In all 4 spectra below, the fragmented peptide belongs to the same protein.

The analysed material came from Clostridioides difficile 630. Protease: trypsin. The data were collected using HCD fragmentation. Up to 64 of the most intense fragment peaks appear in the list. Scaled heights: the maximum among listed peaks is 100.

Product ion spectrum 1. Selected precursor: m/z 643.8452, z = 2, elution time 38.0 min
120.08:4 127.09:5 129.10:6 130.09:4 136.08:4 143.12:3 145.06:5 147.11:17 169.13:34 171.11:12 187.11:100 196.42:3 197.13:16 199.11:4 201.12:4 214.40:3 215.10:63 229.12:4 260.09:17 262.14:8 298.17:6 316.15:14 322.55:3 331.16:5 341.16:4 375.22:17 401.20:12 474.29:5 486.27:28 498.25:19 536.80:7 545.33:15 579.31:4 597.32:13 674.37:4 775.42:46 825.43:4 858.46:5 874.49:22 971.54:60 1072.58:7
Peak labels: 147.11 y1+, 262.14 y2+, 375.22 y3+, 474.29 y4+, 545.33 y5+, 674.37 y6+, 775.42 y7+, 874.49 y8+, 971.54 y9+, 486.27 y9++, 1072.58 y10+, 536.80 y10++, 215.10 b2+, 316.15 b3+, 129.10 y1-H2O+, 130.09 y1-NH3+, 187.11 a2+, 143.12 internal-AV-CO, 169.13 internal-PV-CO, 171.11 internal-AV, 197.13 internal-PV, 199.11 internal-TP, 201.12 internal-VT, 229.12 internal-LD, 298.17 internal-VTP, 401.20 internal-VTEA, 498.25 internal-PVTEA, 597.32 internal-PVTEAV
Interpretation: DVTPVTEAVLDK
Probability: 99%

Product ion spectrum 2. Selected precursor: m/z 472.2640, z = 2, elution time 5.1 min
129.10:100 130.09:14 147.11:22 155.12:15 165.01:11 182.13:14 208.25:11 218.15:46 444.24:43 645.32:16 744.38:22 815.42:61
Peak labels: 147.11 y1+, 218.15 y2+, 444.24 y4+, 645.32 y6+, 744.38 y7+, 815.42 y8+, 129.10 y1-H2O+, 130.09 y1-NH3+, 182.13 b2-H2O+
Interpretation: KAVSNPEAK
Probability: 99%

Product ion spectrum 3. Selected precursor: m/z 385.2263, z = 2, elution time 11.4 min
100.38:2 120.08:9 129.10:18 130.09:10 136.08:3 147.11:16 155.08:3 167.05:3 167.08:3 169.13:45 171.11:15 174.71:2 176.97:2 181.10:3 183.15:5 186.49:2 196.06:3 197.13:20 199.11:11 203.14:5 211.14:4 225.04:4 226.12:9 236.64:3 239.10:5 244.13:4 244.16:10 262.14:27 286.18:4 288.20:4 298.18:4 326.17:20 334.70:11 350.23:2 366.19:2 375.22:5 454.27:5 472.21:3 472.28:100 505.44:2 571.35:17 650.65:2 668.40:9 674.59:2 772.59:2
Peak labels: 147.11 y1+, 262.14 y2+, 375.22 y3+, 472.28 y4+, 236.64 y4++, 571.35 y5+, 286.18 y5++, 668.40 y6+, 334.70 y6++, 199.11 b2+, 298.18 b3+, 129.10 y1-H2O+, 130.09 y1-NH3+, 244.13 y2-H2O+, 454.27 y4-H2O+, 181.10 b2-H2O+, 171.11 a2+, 169.13 internal-PV-CO, 183.15 internal-PL-CO, 197.13 internal-PV, 211.14 internal-PL, 326.17 internal-PLD
Interpretation: TPVPLDK
Probability: 99%

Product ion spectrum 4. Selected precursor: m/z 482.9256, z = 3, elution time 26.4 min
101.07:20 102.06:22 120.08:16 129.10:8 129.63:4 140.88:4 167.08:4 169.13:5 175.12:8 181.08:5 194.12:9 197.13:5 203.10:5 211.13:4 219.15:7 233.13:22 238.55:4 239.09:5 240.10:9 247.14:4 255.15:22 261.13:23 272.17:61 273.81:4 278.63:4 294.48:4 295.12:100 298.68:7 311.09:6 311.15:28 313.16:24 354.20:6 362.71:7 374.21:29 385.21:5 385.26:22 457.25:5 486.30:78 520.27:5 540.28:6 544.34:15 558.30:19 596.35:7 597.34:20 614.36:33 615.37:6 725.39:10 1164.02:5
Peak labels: 175.12 y1+, 272.17 y2+, 385.26 y3+, 486.30 y4+, 614.36 y5+, 261.13 b2+, 374.21 b3+, 255.15 y2-NH3+, 596.35 y5-H2O+, 597.34 y5-NH3+, 298.68 y5-H2O++, 725.39 y6-NH3+, 362.71 y6-H2O++, 197.13 b2-CH4SO+, 457.25 b4-H2O+, 558.30 b5-H2O+, 233.13 a2+, 203.10 internal-TT, 101.07 immonium Q, 102.06 immonium E
Interpretation: M[Oxidation]LLTTEQQTIPR
Probability: 99%

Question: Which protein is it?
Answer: Penicillin-binding protein 1A (CD630_07810, Q189X7).

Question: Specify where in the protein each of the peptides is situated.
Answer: DVTPVTEAVLDK (81-92), TPVPLDK (118-124), MLLTTEQQTIPR (177-188), KAVSNPEAK (327-335).

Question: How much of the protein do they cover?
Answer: A total of 40 of 897 residues (4%).